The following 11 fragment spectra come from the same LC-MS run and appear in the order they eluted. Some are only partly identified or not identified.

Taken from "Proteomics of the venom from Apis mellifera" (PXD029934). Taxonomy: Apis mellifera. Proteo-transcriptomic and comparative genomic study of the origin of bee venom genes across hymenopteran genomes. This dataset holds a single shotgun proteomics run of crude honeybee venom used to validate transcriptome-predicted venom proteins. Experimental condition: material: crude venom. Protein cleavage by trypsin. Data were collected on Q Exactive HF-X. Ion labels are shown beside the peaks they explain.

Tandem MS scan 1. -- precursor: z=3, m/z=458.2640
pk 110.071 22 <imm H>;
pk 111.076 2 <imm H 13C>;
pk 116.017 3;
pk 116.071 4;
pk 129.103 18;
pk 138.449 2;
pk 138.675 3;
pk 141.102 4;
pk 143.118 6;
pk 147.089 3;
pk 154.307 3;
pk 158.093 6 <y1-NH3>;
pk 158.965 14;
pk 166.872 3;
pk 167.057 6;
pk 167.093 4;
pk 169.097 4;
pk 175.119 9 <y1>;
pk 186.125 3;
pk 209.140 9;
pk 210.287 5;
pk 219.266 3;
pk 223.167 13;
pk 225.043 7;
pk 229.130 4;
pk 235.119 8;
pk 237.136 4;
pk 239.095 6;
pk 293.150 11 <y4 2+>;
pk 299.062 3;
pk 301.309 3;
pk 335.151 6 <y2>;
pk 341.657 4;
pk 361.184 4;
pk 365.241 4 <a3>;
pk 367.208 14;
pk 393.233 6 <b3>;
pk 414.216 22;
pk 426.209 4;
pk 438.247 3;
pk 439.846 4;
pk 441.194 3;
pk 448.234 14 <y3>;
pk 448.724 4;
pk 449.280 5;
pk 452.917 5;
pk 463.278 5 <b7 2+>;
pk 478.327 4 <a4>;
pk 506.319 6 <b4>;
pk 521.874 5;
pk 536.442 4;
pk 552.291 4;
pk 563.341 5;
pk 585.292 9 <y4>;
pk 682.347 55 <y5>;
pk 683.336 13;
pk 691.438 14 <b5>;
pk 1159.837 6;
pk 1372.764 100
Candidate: RHVIK(+57.02)PHIC(+57.02)R (60%) or RH(+57.02)VIKPHIC(+57.02)R (5%)

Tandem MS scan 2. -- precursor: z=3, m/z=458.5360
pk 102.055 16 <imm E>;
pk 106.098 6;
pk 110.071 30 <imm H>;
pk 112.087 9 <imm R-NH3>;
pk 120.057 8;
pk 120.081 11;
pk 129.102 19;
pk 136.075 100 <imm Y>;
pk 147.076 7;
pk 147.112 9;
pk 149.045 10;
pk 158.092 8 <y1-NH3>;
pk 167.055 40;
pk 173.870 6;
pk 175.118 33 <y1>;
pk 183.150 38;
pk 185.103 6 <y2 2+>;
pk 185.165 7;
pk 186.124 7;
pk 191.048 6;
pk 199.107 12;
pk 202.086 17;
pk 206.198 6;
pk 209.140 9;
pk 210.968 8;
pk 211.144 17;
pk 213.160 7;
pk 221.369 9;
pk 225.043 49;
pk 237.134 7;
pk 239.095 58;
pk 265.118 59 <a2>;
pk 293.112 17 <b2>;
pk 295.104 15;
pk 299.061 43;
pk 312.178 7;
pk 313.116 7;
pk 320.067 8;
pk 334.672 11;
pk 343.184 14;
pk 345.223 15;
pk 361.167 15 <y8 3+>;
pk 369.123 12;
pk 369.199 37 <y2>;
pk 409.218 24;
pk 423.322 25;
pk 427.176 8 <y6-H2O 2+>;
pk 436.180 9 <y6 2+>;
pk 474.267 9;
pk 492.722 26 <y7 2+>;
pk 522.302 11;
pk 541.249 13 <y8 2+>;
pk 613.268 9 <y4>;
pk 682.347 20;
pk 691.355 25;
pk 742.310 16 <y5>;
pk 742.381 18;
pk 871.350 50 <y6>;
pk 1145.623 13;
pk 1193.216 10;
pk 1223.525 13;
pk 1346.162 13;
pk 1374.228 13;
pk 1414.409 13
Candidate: YEPLEEEDH(+57.02)R (75%)

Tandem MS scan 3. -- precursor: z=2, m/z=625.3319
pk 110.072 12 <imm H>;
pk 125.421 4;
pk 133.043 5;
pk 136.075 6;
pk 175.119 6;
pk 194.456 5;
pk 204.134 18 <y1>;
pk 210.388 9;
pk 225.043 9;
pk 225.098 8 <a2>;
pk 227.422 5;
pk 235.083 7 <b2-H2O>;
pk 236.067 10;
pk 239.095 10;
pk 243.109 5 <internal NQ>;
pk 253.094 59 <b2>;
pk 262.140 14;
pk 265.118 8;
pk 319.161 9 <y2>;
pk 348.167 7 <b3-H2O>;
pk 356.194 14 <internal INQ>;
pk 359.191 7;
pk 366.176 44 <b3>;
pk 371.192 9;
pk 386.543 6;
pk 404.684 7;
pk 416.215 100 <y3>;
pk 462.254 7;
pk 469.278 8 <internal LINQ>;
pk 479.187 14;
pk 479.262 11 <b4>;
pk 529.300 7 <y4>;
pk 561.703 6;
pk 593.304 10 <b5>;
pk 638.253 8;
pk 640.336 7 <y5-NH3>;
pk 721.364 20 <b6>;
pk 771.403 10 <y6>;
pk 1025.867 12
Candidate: DHLINQIPDK(+57.02) (70%)

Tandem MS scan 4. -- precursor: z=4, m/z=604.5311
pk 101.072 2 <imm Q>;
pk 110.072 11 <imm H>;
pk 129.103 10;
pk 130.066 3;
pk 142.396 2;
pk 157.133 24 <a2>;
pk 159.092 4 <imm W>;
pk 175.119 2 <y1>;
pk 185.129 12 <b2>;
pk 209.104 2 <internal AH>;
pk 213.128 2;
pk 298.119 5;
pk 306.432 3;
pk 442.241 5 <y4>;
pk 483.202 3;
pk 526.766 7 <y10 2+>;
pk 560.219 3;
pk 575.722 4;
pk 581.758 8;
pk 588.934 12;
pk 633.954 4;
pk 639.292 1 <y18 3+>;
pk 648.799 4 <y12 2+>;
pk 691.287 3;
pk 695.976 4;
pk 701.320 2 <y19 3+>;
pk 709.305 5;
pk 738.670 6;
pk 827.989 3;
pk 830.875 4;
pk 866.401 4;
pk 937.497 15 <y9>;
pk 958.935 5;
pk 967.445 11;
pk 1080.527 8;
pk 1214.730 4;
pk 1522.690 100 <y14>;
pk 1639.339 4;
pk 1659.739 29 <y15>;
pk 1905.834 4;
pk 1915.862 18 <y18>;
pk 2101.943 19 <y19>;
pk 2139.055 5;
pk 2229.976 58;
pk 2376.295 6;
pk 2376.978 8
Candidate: ALEWNAAHPEEDDGGQPRPP(+15.99)GR (35%)

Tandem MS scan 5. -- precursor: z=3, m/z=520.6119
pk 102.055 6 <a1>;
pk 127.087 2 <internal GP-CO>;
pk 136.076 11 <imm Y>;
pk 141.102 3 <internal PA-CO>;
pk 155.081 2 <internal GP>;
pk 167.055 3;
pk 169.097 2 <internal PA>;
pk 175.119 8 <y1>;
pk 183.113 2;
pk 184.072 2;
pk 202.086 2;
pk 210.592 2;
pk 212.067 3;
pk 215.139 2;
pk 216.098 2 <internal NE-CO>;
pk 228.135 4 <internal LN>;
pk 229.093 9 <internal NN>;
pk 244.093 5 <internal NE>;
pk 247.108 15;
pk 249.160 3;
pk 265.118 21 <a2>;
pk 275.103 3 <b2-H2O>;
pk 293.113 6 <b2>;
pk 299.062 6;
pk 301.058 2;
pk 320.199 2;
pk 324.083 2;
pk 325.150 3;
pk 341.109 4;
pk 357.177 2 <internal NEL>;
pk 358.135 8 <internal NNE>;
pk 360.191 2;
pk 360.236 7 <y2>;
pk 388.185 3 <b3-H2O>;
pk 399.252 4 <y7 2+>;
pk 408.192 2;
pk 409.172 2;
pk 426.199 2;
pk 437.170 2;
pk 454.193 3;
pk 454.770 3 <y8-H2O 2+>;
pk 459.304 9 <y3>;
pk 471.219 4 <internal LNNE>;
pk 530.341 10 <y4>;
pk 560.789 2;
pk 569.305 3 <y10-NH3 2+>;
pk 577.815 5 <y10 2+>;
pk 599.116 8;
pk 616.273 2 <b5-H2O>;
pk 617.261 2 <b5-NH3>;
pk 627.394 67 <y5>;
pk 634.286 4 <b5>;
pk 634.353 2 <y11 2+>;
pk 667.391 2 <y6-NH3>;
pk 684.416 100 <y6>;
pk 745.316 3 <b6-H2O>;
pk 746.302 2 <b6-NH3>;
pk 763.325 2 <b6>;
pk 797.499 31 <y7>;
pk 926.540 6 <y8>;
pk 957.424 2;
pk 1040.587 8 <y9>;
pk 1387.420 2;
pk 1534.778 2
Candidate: EYLNNELGPAVK(+57.02)R (90%)
Modifications: carbamidomethylation on K12
Calculated monoisotopic mass: 1558.8104 Da
Error: +2.3 ppm
Order not fixed by the main ion series: E1-Y2

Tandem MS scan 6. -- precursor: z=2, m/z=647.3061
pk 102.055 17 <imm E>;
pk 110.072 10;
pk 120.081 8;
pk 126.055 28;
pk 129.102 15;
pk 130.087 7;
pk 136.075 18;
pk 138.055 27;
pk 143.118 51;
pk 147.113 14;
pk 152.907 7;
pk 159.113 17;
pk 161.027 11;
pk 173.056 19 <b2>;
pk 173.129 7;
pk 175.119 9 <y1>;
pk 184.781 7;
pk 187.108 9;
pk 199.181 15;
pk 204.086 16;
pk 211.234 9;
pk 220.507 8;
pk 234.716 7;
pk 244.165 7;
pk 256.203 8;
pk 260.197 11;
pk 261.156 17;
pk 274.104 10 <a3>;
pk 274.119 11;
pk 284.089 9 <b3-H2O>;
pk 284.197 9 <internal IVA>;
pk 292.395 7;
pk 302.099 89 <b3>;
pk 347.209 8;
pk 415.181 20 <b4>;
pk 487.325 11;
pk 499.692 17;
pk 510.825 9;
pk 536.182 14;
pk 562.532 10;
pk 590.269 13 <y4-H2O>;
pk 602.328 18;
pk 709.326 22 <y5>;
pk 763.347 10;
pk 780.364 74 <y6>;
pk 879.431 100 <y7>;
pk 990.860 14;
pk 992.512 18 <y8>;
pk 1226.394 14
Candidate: DGEIVATW(+31.99)TNR (85%)
Modifications: dioxidation on W8
Calculated monoisotopic mass: 1292.5997 Da
Error: -1.6 ppm
Order not fixed by the main ion series: D1-G2, T7-N10

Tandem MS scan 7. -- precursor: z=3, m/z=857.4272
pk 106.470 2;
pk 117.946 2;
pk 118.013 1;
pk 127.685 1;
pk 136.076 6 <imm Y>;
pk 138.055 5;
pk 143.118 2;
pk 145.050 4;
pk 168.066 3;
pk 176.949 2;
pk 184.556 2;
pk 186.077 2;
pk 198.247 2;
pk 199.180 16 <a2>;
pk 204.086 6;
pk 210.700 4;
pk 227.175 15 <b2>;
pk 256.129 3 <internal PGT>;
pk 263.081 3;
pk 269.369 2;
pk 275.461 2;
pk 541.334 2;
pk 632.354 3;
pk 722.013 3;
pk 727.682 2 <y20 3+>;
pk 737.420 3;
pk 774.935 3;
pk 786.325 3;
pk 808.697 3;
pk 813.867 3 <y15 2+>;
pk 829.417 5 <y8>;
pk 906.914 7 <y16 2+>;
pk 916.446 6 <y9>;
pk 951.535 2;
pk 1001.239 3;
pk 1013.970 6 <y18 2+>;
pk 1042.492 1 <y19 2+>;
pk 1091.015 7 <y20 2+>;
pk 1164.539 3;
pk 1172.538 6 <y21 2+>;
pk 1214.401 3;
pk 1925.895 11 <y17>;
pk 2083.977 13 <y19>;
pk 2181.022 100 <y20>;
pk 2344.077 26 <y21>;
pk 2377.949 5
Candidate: IIYPGTLWC(+57.02)GH(+57.02)GNKSSGPNELGR (20%) or IIYPGTLWC(+57.02)GHGNK(+57.02)SSGPNELGR (20%)

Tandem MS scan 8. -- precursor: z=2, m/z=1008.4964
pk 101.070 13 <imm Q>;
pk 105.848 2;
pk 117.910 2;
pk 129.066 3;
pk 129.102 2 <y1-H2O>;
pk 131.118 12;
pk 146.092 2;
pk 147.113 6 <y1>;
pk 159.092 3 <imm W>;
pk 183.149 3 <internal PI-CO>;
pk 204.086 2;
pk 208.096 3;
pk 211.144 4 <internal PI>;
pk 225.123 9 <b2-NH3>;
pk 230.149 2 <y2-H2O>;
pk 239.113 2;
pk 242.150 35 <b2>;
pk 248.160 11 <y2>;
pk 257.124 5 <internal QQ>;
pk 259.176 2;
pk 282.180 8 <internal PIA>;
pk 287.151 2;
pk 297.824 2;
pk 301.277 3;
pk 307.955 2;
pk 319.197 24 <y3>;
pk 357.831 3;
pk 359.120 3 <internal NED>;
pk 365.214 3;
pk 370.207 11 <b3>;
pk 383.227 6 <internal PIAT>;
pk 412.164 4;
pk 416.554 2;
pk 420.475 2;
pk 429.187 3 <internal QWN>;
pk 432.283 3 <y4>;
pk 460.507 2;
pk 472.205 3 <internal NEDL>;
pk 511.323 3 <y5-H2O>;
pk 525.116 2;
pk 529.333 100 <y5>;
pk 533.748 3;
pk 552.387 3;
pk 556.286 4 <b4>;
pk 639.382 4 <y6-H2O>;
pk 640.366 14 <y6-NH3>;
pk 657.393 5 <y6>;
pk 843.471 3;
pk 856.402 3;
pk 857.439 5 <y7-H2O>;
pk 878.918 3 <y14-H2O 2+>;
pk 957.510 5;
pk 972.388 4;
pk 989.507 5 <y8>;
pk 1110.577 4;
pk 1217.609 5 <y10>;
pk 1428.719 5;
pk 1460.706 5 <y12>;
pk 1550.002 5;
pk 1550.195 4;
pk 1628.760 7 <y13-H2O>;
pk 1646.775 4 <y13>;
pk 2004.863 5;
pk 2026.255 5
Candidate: LQQWNEDLNW(+31.99)QPIATK (35%)

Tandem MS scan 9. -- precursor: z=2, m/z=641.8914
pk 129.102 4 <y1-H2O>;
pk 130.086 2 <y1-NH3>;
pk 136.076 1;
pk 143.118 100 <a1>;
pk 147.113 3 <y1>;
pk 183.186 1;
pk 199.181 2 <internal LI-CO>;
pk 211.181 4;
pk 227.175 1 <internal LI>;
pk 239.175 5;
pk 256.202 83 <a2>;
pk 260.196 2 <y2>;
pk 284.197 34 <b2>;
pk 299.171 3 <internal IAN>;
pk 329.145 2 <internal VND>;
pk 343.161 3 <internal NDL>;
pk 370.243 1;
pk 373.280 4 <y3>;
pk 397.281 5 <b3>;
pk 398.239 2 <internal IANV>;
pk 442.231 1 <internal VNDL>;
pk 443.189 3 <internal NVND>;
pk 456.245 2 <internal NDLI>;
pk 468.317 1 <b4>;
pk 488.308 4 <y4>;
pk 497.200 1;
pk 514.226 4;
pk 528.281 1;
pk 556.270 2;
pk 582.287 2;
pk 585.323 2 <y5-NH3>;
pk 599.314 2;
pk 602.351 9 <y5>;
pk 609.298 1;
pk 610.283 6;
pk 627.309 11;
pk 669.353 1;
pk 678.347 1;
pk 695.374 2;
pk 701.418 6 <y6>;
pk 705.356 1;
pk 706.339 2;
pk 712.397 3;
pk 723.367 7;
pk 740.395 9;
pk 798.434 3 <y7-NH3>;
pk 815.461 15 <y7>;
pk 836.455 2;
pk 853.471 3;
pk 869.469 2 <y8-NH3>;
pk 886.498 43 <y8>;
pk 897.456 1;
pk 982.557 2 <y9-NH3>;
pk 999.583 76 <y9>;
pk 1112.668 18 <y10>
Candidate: (+57.02)-ILIANVNDLIK (85%)
Modifications: carbamidomethylation on the N-terminus
Calculated monoisotopic mass: 1281.7656 Da
Error: +2.0 ppm
Order not fixed by the main ion series: none

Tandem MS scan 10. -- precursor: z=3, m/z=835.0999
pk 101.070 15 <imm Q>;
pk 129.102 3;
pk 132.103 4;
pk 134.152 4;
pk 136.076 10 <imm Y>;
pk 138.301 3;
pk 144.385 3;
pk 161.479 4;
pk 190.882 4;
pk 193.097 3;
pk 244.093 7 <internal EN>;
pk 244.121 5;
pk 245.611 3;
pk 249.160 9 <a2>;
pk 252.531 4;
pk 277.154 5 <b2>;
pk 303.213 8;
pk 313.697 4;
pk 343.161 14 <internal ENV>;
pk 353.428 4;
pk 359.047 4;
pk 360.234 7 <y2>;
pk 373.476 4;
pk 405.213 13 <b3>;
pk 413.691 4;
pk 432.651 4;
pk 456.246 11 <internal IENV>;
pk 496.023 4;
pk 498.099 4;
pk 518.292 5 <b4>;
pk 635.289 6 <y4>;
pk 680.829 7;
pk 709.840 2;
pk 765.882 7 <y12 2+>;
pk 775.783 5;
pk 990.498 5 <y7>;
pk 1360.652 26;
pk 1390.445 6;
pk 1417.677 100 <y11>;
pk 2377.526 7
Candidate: YLQLIENVIPSNEELIC(+57.02)DK(+57.02)R (25%) or YLQLIENVIPSNEELIC(+57.02)D(+57.02)KR (15%)

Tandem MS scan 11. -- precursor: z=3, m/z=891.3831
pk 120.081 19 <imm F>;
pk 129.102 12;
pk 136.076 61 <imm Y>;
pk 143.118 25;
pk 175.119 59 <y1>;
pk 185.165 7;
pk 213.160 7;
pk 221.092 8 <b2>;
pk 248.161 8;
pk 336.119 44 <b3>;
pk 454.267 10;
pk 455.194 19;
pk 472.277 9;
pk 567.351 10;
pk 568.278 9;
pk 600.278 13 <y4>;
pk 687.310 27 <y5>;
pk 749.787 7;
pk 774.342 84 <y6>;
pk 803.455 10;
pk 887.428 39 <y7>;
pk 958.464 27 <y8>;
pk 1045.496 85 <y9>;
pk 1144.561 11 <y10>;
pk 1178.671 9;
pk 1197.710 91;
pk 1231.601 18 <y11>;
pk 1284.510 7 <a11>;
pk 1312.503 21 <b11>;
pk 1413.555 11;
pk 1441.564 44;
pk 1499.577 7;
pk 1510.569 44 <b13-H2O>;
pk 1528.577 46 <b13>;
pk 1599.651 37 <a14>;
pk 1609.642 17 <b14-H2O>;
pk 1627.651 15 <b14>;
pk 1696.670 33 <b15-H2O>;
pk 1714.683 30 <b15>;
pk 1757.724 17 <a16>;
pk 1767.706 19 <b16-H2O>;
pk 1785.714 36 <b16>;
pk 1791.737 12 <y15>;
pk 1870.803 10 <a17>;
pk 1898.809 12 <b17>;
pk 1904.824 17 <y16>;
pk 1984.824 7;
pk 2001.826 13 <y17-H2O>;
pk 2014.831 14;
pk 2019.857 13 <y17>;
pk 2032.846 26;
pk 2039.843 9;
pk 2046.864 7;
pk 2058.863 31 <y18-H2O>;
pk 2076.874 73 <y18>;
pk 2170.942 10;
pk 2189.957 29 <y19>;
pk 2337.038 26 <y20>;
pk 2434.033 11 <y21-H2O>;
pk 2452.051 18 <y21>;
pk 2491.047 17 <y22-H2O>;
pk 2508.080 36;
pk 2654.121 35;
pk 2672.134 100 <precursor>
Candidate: YGDFLGDIYTEESVSALSSFYDR with a calcium ion in place of two protons (+37.947 Da) (unlocalised) (90%)